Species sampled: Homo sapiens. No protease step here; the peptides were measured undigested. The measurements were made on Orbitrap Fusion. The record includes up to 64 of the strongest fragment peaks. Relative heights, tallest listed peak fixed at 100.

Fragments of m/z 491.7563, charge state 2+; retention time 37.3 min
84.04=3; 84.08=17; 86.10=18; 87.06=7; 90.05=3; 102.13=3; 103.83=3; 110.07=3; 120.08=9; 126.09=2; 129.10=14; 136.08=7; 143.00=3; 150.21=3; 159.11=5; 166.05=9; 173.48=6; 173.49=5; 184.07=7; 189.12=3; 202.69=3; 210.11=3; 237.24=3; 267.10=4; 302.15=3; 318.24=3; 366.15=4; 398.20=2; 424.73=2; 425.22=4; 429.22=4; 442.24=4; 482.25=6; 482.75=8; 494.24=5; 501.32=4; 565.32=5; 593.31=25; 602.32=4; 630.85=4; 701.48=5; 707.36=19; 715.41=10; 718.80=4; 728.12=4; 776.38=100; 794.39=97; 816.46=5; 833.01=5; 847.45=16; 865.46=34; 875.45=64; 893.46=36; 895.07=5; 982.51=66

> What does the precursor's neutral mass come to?
Take the m/z, subtract 1.00728, multiply what remains by 2, and you get 981.498 Da.

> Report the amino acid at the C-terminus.
It is alanine (A).

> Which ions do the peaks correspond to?
90.05 is y1 +A; 189.12 is y2 +V; 494.24 is b4; 593.31 is b5 +V; 707.36 is b6 +N; 794.39 is b7 +S; 893.46 is b8 +V; 776.38 is b7-H2O; 875.45 is b8-H2O; 565.32 is a5; 865.46 is a8; 482.75 is precursor-H2O^2; 982.51 is precursor; 366.15 is M[+15.9949]AF internal; 84.08 is imm. K-NH3; 87.06 is imm. N; 120.08 is imm. F

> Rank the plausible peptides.
KM[+15.9949]AFVNSVA
How sure: almost certain